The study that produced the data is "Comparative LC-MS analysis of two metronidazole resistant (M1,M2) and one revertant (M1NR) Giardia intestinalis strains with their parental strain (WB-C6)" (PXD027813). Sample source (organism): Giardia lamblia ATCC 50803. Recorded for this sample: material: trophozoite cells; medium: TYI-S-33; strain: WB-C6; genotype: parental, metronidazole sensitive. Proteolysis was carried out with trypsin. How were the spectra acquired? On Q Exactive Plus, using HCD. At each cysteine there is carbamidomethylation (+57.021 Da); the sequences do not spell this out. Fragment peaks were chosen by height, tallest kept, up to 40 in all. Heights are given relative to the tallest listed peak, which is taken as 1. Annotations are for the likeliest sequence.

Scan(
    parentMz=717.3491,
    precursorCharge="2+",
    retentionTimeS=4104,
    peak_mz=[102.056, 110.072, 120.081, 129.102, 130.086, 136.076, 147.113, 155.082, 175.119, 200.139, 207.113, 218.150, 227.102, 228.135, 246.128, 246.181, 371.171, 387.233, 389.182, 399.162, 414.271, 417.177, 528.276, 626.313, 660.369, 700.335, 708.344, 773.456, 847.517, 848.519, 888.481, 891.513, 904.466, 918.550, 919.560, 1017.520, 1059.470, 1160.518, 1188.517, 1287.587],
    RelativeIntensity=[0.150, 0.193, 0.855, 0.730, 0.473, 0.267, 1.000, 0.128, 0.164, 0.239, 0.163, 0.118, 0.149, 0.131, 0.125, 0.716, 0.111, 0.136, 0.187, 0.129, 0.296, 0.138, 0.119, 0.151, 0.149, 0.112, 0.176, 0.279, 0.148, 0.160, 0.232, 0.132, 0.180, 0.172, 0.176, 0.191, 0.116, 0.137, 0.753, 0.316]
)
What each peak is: 147.113 = y1 +K; 246.181 = y2 +V; 660.369 = y5 +REE; 773.456 = y6 +I; 387.233 = y6 2+; 888.481 = y7 +D; 1017.520 = y8 +E; 626.313 = y10 2+ +SF; 417.177 = b4; 1059.470 = b9; 1188.517 = b10 +E; 1287.587 = b11 +V; 129.102 = y1-H2O; 130.086 = y1-NH3; 399.162 = b4-H2O; 155.082 = a2; 389.182 = a4; 1160.518 = a10; 708.344 = prec-H2O 2+; 528.276 = internal IREE; 102.056 = E immonium; 120.081 = F immonium
Match: [Gln->pyro-Glu]-QASFEDIREEVK, 99%
Elemental formula: C62H96N16O23
Theoretical neutral mass: 1432.6834 Da
Precursor error: +0.2 ppm
Intensity explained: 71%
Cleavages seen: 8 of 11
Measured neutral mass: 1432.684 Da
Residues whose order the peaks leave open: Q1-A2, S3-F4, R8-E9